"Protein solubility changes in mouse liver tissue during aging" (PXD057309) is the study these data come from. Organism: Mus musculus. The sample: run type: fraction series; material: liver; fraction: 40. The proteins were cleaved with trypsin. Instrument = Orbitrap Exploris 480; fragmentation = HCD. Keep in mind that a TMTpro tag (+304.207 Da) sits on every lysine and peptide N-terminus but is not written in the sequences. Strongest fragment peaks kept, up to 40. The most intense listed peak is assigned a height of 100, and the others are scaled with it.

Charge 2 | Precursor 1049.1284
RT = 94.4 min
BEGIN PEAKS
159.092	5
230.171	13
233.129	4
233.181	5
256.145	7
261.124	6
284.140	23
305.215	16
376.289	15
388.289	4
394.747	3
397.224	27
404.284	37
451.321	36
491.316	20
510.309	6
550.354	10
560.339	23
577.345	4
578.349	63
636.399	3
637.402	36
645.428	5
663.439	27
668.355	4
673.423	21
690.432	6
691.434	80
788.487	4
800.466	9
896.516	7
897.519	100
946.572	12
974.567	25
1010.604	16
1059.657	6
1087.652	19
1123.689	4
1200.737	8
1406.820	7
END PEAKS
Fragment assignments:
451.321,y_1 +K
637.402,y_2 +W
800.466,y_3 +Y
897.519,y_4 +P
1010.604,y_5 +L
1123.689,y_6 +L
1406.820,y_8 +PW
404.284,b_1 +V
491.316,b_2 +S
578.349,b_3 +S
691.434,b_4 +L
788.487,b_5 +P
974.567,b_6 +W
1087.652,b_7 +L
1200.737,b_8 +L
560.339,b_3-H2O
673.423,b_4-H2O
376.289,a_1
550.354,a_3
663.439,a_4
946.572,a_6
1059.657,a_7
233.129,internal-PY-CO
256.145,internal-PW-CO
261.124,internal-PY
284.140,internal-PW
397.224,internal-LPW
510.309,internal-LPWL
159.092,Imm-W
305.215,whole tag
Candidate: VSSLPWLLPYWK (confidence 0.99)
Modifications: only the fixed ones
Formula: C92[13C]14H159N17[15N]4O22
Backbone bonds with an ion: 11 of 11
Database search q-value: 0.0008
Protein match: Isoamyl acetate-hydrolyzing esterase 1 homolog (Iah1, Q9DB29)
Residues: 221-232
Measured neutral mass: 2096.242 Da